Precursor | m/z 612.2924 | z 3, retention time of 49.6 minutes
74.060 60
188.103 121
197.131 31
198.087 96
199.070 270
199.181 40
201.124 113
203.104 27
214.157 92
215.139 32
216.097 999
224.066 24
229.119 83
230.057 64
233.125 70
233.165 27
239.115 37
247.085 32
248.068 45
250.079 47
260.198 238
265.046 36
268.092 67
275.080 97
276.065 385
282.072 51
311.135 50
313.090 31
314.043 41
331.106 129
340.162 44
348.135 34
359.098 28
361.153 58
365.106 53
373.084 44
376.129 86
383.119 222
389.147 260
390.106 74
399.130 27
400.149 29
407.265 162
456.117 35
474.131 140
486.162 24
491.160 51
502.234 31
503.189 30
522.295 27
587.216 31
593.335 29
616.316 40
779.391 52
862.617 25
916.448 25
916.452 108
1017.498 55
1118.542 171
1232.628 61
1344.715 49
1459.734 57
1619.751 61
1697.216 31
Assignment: TNC[+57.0215]DLLTTHGEADFLK (99%)
Mods: carbamidomethylation on C3
Molecular formula: C78H123N21O28S
Mass error: -0.7 ppm
Intensity explained: 75%
Bonds covered: 13 of 15
Measured neutral mass: 1833.855 Da
Assignments:
y1 2+	74.06
a2	188.10
b2-H2O	198.09
b2-NH3	199.07
internal DL-CO	201.12
internal TT	203.10
internal LT	215.14
b2	216.10
internal DL	229.12
internal TH	239.12
internal NC[+57.0215]-CO	247.09
internal C[+57.0215]D-CO	248.07
y2	260.20
internal NC[+57.0215]	275.08
internal C[+57.0215]D	276.07
internal TTH	340.16
a3	348.14
b3-NH3	359.10
b3	376.13
internal C[+57.0215]DL	389.15
internal NC[+57.0215]D	390.11
y3	407.27
b4-NH3	474.13
b4	491.16
internal C[+57.0215]DLL	502.23
internal NC[+57.0215]DL	503.19
y4	522.30
b5-NH3	587.22
y5	593.34
y11 2+	616.32
y7	779.39
y8	916.45
y9	1017.50
y10	1118.54
y12	1344.72
y13	1459.73
y14	1619.75

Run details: The protein sample was treated with trypsin for digestion. The spectra were recorded on timsTOF HT.